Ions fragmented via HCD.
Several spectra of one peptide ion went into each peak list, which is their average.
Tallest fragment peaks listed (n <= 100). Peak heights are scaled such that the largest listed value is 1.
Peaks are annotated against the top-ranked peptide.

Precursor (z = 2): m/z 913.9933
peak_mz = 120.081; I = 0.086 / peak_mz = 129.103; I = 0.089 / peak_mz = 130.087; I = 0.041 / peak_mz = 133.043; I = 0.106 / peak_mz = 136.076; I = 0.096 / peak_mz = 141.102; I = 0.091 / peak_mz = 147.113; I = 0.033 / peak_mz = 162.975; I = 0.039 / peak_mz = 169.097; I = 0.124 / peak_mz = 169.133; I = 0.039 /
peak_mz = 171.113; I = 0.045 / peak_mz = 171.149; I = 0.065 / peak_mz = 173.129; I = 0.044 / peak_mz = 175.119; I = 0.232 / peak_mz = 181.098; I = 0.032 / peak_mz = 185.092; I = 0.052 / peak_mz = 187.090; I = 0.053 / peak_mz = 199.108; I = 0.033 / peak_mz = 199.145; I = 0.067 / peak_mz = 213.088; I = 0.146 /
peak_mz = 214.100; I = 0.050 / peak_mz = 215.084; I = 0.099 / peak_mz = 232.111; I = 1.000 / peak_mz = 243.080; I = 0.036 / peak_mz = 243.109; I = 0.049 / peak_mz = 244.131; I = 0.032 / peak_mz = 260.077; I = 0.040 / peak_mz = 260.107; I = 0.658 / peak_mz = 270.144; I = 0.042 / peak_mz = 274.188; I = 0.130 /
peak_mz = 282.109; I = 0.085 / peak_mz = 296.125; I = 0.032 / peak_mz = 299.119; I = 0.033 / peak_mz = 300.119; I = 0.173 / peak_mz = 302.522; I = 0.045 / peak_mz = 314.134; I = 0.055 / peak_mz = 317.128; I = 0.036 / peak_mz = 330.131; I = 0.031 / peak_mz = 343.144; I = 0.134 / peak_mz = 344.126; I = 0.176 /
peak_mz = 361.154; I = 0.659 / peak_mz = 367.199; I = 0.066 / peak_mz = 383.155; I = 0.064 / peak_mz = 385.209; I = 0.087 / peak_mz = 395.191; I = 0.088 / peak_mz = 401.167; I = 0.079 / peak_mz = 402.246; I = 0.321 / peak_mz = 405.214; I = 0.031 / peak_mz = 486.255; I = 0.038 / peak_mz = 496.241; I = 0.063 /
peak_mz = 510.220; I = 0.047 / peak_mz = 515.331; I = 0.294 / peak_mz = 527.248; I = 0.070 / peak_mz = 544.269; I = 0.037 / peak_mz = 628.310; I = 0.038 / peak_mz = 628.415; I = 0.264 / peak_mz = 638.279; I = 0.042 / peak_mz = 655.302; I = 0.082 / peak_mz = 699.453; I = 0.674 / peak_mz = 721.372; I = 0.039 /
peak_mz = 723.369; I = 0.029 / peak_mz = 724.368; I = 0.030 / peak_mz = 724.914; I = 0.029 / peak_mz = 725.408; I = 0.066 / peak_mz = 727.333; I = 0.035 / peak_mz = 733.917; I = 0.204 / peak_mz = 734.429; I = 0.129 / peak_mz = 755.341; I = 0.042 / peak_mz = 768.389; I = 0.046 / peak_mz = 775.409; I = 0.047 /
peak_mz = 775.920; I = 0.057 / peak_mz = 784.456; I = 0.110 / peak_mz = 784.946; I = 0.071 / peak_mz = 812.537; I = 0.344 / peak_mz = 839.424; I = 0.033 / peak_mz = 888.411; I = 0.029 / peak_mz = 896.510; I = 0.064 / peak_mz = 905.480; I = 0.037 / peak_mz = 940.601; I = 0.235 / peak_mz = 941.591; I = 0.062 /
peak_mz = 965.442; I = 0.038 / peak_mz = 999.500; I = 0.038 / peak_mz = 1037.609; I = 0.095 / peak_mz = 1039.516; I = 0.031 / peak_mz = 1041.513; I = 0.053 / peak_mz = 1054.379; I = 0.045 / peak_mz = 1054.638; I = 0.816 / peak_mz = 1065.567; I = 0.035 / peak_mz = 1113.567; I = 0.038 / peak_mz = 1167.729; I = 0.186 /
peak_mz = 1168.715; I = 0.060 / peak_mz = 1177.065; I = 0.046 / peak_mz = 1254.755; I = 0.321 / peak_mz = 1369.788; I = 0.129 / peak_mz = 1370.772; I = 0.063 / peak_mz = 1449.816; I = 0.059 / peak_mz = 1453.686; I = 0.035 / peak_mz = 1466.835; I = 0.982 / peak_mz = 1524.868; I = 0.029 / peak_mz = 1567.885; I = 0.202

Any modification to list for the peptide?
Yes, namely carbamidomethylation on C1.

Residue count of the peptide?
Residues: 16.

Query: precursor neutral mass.
Result 1825.972 Da; calc: (m/z − 1.00728) × 2.

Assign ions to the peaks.
y1 +R 175.119
y2 +V 274.188
y3 +Q 402.246
y4 +L 515.331
y5 +L 628.415
y6 +A 699.453
y7 +I 812.537
y8 +Q 940.601
y9 +N 1054.638
y10 +I 1167.729
y11 +S 1254.755
y12 +D 1369.788
y13 +P 1466.835
y13^2+ 733.917
y14 +T 1567.885
b2 +C[Carbamidomethyl]V 260.107
b3 +T 361.154
y9-NH3 1037.609
y13-NH3 1449.816
y13-H2O^2+ 724.914
y13-NH3^2+ 725.408
b3-H2O 343.144
b7-H2O 755.341
a1 133.043
a2 232.111
p-NH3^2+ 905.480
internal-TP-CO 171.113
internal-TP-H2O 181.098
internal-PD-CO 185.092
internal-TP 199.108
internal-PD 213.088
internal-NQ 243.109
internal-PDS-H2O 282.109
internal-TPD-H2O 296.125
internal-PDS 300.119
internal-TPD 314.134
internal-TPDS 401.167
internal-PDSIN 527.248
internal-PDSINQ 655.302
y13^2+ isotope 734.429
y8 isotope 941.591
y10 isotope 1168.715
y12 isotope 1370.772

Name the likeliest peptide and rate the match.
{"C[Carbamidomethyl]VTPDSINQIALLQVR": "99%"}

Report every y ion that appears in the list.
y1, y2, y3, y4, y5, y6, y7, y8, y9, y10, y11, y12, y13 and y14.